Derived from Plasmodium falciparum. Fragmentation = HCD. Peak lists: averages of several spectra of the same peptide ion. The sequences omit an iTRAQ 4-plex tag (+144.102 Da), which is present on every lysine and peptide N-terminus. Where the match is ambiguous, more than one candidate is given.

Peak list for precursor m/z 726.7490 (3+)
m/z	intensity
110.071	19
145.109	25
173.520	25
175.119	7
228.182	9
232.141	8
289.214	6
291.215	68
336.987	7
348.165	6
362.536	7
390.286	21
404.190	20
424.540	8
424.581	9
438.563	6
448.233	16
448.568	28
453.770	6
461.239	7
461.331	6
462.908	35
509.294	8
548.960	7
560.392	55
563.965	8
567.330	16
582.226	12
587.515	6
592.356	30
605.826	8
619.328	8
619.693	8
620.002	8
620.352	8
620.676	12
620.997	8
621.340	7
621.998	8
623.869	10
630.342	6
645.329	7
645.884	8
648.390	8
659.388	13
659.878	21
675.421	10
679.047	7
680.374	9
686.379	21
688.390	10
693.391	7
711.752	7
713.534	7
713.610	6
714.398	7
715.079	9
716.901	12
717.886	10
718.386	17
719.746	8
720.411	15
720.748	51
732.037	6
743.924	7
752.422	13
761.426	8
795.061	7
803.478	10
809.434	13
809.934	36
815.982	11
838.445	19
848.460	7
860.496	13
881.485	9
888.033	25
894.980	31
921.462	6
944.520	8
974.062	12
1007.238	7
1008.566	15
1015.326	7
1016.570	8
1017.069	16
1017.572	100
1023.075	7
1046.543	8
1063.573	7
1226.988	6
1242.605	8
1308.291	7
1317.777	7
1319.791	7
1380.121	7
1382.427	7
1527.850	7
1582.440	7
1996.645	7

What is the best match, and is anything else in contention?
1) SGDKNAANKGGADGLVK, 0.99

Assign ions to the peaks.
- 145.109: tag ion
- 232.141: b1
- 291.215: y1
- 390.286: y2
- 404.190: b3
- 560.392: y4
- 592.356: y14+++
- 623.869: y10++
- 659.388: y11++
- 659.878: b9++
- 675.421: y5
- 688.390: b10++
- 716.901: b11++
- 720.748: parent-H2O+++
- 752.422: b12++
- 803.478: y7
- 809.934: b13++
- 838.445: b14++
- 860.496: y8
- 888.033: y14++
- 894.980: b15++
- 944.520: b16++
- 974.062: y16++
- 1046.543: b8
- 1317.777: y11